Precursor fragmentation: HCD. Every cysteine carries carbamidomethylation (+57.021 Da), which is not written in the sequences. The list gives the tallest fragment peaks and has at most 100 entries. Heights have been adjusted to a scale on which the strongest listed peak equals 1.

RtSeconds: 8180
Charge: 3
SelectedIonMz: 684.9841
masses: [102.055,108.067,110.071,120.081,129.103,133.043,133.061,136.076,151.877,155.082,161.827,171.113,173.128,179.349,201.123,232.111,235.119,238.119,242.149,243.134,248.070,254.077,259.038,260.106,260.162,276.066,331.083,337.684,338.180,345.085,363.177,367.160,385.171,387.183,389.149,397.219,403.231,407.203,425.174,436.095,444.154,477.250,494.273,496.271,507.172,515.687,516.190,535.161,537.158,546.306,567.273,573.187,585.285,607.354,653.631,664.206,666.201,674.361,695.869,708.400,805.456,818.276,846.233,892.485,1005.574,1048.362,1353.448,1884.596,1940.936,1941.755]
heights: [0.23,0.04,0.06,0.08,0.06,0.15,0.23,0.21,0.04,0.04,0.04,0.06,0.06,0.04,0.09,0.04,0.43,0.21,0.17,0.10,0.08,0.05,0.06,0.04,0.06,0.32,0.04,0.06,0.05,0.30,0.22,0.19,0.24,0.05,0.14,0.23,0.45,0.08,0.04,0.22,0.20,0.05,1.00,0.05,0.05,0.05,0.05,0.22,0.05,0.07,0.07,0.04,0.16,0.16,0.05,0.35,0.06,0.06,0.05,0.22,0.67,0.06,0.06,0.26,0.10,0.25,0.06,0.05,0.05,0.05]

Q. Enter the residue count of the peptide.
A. 18 amino acid residues.

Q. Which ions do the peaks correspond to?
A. imm E at 102.055; imm H at 110.071; imm C(cam) at 133.043; int PG at 155.082; int LS-CO at 173.128; int LS at 201.123; int CV-CO at 232.111; int PH at 235.119; y2-H2O at 242.149; y2-NH3 at 243.134; a2 at 248.070; int CV at 260.106; y2 at 260.162; b2 at 276.066; int PHQ at 363.177; int EPGT at 385.171; int CVE at 389.149; y3 at 397.219; y7++ at 403.231; b3 at 436.095; y4-NH3 at 477.250; y4 at 494.273; a4 at 507.172; b4 at 535.161; int PTLPH at 546.306; int PGTELS at 585.285; y5 at 607.354; b5 at 664.206; int PTLPHQ at 674.361; y6 at 708.400; y7 at 805.456; b7 at 818.276; y8 at 892.485; y9 at 1005.574; b9 at 1048.362

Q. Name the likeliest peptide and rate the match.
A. DCCVEPGTELSPTLPHQL
Probability: 0.99

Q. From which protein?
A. Calcium/calmodulin-dependent protein kinase type 1 (CAMK1, Q14012), residues 353 to 370.

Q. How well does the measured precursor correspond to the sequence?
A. The calculated m/z comes out at 684.9837, for an error of +0.6 ppm.